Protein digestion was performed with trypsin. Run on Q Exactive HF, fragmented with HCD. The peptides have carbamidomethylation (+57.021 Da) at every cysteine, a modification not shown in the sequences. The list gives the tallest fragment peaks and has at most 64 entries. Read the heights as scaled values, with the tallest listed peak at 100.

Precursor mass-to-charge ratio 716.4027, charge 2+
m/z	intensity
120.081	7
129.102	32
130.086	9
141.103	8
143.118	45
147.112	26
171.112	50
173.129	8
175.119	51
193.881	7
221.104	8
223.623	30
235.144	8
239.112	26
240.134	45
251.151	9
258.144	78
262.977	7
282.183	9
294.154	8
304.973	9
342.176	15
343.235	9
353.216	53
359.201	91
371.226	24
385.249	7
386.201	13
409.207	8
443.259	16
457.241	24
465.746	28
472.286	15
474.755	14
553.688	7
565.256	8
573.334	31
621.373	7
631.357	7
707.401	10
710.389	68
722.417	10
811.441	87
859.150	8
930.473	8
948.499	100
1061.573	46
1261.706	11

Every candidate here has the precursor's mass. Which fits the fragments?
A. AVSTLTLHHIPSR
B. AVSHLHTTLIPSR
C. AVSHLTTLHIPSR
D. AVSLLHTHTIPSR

Answer: D, AVSLLHTHTIPSR.

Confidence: very strong, 99%
Fragment assignments: y1 = 175.119 | y3 = 359.201 | y4 = 472.286 | y5 = 573.334 | y6 = 710.389 | y7 = 811.441 | y8 = 948.499 | y8 2+ = 474.755 | y9 = 1061.573 | y11 = 1261.706 | y11 2+ = 631.357 | b2 = 171.112 | b3 = 258.144 | b4 = 371.226 | b6 = 621.373 | b7 = 722.417 | y3-NH3 = 342.176 | y8-H2O = 930.473 | y8-H2O 2+ = 465.746 | b3-H2O = 240.134 | b4-H2O = 353.216 | a2 = 143.118 | a4 = 343.235 | p-H2O 2+ = 707.401 | internal HT-H2O = 221.104 | internal HT = 239.112 | internal LH = 251.151